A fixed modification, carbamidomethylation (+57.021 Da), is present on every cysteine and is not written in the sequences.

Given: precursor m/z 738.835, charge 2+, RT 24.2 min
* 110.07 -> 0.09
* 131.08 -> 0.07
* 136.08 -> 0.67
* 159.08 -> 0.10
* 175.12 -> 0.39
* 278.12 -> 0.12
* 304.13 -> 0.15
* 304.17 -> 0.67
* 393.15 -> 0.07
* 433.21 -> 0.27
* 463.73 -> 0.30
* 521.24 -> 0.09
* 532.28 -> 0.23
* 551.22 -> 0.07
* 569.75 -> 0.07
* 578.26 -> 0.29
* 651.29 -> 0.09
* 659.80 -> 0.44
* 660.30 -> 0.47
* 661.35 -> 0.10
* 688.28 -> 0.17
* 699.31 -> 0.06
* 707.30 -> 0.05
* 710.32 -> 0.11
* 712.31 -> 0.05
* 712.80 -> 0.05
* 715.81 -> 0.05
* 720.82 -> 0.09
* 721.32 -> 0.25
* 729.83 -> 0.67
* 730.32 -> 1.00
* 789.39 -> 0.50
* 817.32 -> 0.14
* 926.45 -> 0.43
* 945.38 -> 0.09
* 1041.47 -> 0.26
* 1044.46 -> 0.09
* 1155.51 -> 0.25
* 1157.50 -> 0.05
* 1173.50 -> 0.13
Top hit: GTYNDHEQVEER
Match confidence: 99%
Mods: none; Intensity explained: 92%; Cleavages seen: 11 of 11; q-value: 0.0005; Protein match: Large ribosomal subunit assembly factor BipA (typA, A0A1D2L7H3); Location: 32-43; Observed mass: 1475.655 Da; Cleavage: one end was not made by the enzyme; Residues the ladder does not order: none
Peak identities:
| m/z | ion |
|---|---|
| 175.12 | y1 |
| 304.17 | y2 |
| 433.21 | y3 |
| 532.28 | y4 |
| 789.39 | y6 |
| 926.45 | y7 |
| 463.73 | y7++ |
| 1041.47 | y8 |
| 521.24 | y8++ |
| 1155.51 | y9 |
| 578.26 | y9++ |
| 659.80 | y10++ |
| 710.32 | y11++ |
| 159.08 | b2 |
| 551.22 | b5 |
| 688.28 | b6 |
| 817.32 | b7 |
| 945.38 | b8 |
| 1044.46 | b9 |
| 1173.50 | b10 |
| 569.75 | y9-NH3++ |
| 651.29 | y10-NH3++ |
| 304.13 | b3-H2O |
| 131.08 | a2 |
| 729.83 | prec-H2O++ |
| 730.32 | prec-NH3++ |
| 278.12 | internal YN |
| 393.15 | internal YND |
| 110.07 | imm(H) |
| 136.08 | imm(Y) |
| 660.30 | y10++ isotope |

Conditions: Sample conditions: material: bacterial cells; medium: meat simulation medium; time: exponential growth phase. For digestion, trypsin was used. Instrument used: Q Exactive HF-X. Fragmentation used: HCD.